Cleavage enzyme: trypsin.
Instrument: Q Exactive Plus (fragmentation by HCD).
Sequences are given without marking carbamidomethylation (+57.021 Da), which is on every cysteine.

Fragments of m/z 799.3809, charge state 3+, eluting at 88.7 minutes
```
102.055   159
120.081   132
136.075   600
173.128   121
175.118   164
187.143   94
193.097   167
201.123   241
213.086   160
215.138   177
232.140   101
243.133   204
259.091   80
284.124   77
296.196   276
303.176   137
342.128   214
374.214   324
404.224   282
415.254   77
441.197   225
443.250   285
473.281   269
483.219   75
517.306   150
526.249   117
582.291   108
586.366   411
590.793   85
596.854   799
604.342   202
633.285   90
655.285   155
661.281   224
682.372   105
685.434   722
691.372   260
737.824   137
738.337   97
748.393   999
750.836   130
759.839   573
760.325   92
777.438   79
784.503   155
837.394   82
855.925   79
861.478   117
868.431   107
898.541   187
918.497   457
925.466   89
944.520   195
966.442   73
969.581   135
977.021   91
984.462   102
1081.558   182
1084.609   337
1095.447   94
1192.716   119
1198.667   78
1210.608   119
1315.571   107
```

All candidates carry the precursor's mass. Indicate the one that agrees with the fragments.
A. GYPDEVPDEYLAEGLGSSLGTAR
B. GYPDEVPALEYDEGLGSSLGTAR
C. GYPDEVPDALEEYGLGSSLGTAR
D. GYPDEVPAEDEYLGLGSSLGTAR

Best fit: C
The b and y ions that match come to 10 for A, 10 for B, 13 for C and 10 for D.

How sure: 0.98
Interpreted peaks:
102.055,imm(E)
136.075,imm(Y)
175.118,y1
193.097,a2
284.124,internal PDA
342.128,internal PDE
404.224,y4
441.197,internal PDEV
517.306,y5
526.249,internal PDALE
604.342,y6
633.285,a6
661.281,b6
691.372,y7
748.393,y8
861.478,y9
868.431,y17²⁺
918.497,y10
1081.558,y11
1210.608,y12
1315.571,b12